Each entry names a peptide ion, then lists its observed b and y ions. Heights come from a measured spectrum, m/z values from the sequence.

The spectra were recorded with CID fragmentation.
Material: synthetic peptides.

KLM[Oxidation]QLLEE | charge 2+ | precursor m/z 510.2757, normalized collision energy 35
x 148.060; abundance 15; ion y1
x 259.144; abundance 50; ion b4++
x 277.103; abundance 73; ion y2
x 315.686; abundance 3; ion b5++
x 372.228; abundance 4; ion b6++
x 389.222; abundance 15; ion b3
x 390.187; abundance 28; ion y3
x 436.749; abundance 35; ion b7++
x 503.271; abundance 12; ion y4
x 517.280; abundance 10; ion b4
x 630.364; abundance 27; ion b5
x 631.330; abundance 36; ion y5
x 743.448; abundance 100; ion b6
x 872.491; abundance 83; ion b7
x 891.449; abundance 4; ion y7

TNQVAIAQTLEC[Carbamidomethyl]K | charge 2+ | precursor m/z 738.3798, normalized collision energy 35
x 216.098; abundance 2; ion b2
x 307.143; abundance 13; ion y2
x 344.156; abundance 14; ion b3
x 425.210; abundance 3; ion y7++
x 436.186; abundance 27; ion y3
x 443.225; abundance 22; ion b4
x 481.752; abundance 1; ion y8++
x 514.262; abundance 15; ion b5
x 549.270; abundance 19; ion y4
x 566.805; abundance 1; ion y10++
x 627.346; abundance 30; ion b6
x 630.834; abundance 16; ion y11++
x 650.318; abundance 24; ion y5
x 687.856; abundance 1; ion y12++
x 698.383; abundance 16; ion b7
x 778.376; abundance 34; ion y6
x 826.442; abundance 8; ion b8
x 849.413; abundance 100; ion y7
x 927.489; abundance 11; ion b9
x 962.498; abundance 51; ion y8
x 1033.535; abundance 87; ion y9
x 1040.573; abundance 21; ion b10
x 1132.603; abundance 23; ion y10
x 1169.616; abundance 11; ion b11
x 1260.662; abundance 7; ion y11
x 1329.647; abundance 5; ion b12

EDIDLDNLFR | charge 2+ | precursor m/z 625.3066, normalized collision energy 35
x 245.077; abundance 8; ion b2
x 322.187; abundance 49; ion y2
x 358.161; abundance 6; ion b3
x 435.271; abundance 16; ion y3
x 446.730; abundance 3; ion y7++
x 473.188; abundance 7; ion b4
x 503.272; abundance 13; ion y8++
x 549.314; abundance 32; ion y4
x 560.785; abundance 1; ion y9++
x 586.272; abundance 13; ion b5
x 664.341; abundance 100; ion y5
x 701.299; abundance 5; ion b6
x 777.425; abundance 33; ion y6
x 815.342; abundance 3; ion b7
x 892.452; abundance 57; ion y7
x 928.426; abundance 7; ion b8
x 1005.536; abundance 12; ion y8
x 1075.494; abundance 4; ion b9